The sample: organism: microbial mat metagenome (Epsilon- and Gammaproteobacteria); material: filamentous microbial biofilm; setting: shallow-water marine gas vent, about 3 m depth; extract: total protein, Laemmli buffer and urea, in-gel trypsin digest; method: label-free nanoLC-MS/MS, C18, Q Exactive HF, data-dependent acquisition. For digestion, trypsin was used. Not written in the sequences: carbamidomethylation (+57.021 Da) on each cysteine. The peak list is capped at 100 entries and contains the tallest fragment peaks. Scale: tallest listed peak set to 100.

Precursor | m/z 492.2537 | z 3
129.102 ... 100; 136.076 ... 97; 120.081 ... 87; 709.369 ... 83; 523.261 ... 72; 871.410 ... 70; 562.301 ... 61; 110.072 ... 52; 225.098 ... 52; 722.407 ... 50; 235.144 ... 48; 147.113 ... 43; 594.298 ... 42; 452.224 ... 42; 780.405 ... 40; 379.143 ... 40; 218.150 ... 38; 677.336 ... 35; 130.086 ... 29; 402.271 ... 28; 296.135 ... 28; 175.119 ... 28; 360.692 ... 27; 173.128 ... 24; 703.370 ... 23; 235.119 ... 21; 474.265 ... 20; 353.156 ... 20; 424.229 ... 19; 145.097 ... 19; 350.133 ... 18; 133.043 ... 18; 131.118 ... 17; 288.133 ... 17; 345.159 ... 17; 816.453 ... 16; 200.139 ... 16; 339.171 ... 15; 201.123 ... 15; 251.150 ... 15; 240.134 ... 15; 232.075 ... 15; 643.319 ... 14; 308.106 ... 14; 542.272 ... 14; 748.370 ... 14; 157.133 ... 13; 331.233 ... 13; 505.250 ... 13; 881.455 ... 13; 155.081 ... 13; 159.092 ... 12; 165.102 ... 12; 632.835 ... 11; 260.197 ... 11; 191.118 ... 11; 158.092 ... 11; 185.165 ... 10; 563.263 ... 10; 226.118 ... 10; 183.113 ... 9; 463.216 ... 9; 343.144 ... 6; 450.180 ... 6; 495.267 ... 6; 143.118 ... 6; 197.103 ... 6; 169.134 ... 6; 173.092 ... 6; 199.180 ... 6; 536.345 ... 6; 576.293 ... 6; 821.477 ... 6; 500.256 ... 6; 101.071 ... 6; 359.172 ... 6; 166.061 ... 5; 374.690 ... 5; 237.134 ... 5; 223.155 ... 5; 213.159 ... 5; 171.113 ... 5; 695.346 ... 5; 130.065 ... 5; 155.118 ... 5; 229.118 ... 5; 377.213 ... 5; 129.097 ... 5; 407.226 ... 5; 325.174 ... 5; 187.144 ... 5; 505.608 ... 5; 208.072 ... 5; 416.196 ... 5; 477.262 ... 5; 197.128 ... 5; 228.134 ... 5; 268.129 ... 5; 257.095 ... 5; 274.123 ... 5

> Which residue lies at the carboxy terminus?
Lysine, symbol K.

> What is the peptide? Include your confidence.
SHAGVAATAFCALAK
Estimated probability: 0.99

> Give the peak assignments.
{"147.113": "y1", "218.150": "y2", "331.233": "y3", "402.271": "y4", "562.301": "y5", "709.369": "y6", "780.405": "y7", "881.455": "y8", "225.098": "b2", "296.135": "b3", "353.156": "b4", "452.224": "b5", "523.261": "b6", "594.298": "b7", "695.346": "b8", "129.102": "y1-18", "130.086": "y1-17", "200.139": "y2-18", "201.123": "y2-17", "505.250": "b6-18", "576.293": "b7-18", "677.336": "b8-18", "339.171": "b8-18(2+)", "748.370": "b9-18", "374.690": "b9-18(2+)", "197.103": "a2", "424.229": "a5", "495.267": "a6", "143.118": "VA-28 internal", "145.097": "AT-28 internal", "155.081": "AT-18 internal", "171.113": "VA internal", "173.092": "AT internal", "228.134": "AGV internal", "232.075": "CA internal", "308.106": "FC internal", "345.159": "CAL internal", "379.143": "AFC internal", "416.196": "CALA internal", "450.180": "AFCA internal", "110.072": "imm. H", "120.081": "imm. F", "133.043": "imm. C(cam)"}

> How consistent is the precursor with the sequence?
The calculated m/z is 492.2539, so the error is -0.4 ppm.

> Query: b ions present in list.
b2, b3, b4, b5, b6, b7 and b8.